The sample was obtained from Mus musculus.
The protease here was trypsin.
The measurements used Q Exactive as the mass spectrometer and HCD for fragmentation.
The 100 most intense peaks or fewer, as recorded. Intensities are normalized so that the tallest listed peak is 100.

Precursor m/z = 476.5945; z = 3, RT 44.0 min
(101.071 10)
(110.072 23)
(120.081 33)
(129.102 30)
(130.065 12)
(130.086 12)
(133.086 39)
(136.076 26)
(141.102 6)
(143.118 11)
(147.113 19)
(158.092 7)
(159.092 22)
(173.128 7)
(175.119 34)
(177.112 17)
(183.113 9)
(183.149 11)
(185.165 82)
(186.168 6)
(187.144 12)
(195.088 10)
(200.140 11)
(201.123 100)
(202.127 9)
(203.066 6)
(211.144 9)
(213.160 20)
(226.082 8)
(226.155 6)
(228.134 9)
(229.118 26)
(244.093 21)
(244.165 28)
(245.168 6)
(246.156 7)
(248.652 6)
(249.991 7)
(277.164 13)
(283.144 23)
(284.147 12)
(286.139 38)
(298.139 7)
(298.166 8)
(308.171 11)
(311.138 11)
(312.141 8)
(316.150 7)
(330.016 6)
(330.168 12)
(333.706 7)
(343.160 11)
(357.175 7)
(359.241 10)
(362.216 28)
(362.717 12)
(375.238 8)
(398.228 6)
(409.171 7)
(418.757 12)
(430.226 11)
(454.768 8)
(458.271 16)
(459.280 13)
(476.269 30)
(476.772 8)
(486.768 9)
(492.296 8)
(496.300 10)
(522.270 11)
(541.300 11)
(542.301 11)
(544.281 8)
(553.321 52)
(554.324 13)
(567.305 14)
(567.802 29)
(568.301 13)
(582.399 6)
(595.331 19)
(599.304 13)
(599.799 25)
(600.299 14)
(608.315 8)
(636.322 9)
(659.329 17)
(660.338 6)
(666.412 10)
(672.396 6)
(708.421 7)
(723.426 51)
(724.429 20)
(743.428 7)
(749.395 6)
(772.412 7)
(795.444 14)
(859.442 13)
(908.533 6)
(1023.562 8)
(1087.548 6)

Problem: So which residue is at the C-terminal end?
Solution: Arginine, symbol R.

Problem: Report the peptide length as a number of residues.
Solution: The peptide is 12 residues long.

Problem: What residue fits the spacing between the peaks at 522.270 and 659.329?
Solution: That is a gap of 137.059, so it matches histidine (H) (residue mass 137.059).

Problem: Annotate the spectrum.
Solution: [(175.119, "y1"), (375.238, "y3"), (522.270, "y4"), (659.329, "y5"), (330.168, "y5++"), (772.412, "y6"), (859.442, "y7"), (430.226, "y7++"), (486.768, "y8++"), (1087.548, "y9"), (544.281, "y9++"), (608.315, "y10++"), (213.160, "b2"), (158.092, "y1-NH3"), (458.271, "y4-CH4SO"), (595.331, "y5-CH4SO"), (795.444, "y7-CH4SO"), (398.228, "y7-CH4SO++"), (908.533, "y8-CH4SO"), (454.768, "y8-CH4SO++"), (1023.562, "y9-CH4SO"), (599.304, "y10-H2O++"), (599.799, "y10-NH3++"), (185.165, "a2"), (298.139, "DLS-H2O internal"), (316.150, "DLS internal"), (343.160, "VQD internal"), (357.175, "QDL internal"), (101.071, "immonium Q"), (110.072, "immonium H"), (186.168, "a2 isotope"), (600.299, "y10-NH3++ isotope"), (660.338, "y5 isotope")]

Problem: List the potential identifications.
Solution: IVQDLSLHM(ox)SLR
Posterior probability: 99%
Alternative assignments: none in contention

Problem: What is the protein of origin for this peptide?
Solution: Replication factor C subunit 1 (Rfc1, P35601), residues 959 to 970.

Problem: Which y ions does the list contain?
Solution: y1, y3, y4, y5, y6, y7, y8, y9 and y10.

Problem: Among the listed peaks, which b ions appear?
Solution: b2.